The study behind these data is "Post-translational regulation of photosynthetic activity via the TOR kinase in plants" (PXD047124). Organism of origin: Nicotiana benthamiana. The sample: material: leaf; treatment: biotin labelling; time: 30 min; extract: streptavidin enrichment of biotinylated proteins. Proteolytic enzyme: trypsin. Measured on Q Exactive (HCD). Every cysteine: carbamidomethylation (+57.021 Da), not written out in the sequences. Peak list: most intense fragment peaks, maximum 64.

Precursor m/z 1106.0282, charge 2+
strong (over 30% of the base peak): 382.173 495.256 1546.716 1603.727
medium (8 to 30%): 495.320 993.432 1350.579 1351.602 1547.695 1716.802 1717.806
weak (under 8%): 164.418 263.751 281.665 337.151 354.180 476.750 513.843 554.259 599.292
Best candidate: [-17.0265]-QGVNLLGPVDEIFYETYDR - strong, 90%
Calculated monoisotopic mass: 2210.0532 Da
Mass error: -5.1 ppm
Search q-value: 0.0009
Precursor neutral mass: 2210.042 Da
Annotated peaks:
- 554.259: y4
- 993.432: y7
- 1350.579: y10
- 1546.716: y12
- 1603.727: y13
- 1716.802: y14
- 382.173: b4
- 495.256: b5
- 354.180: a4
- 1717.806: y14 isotope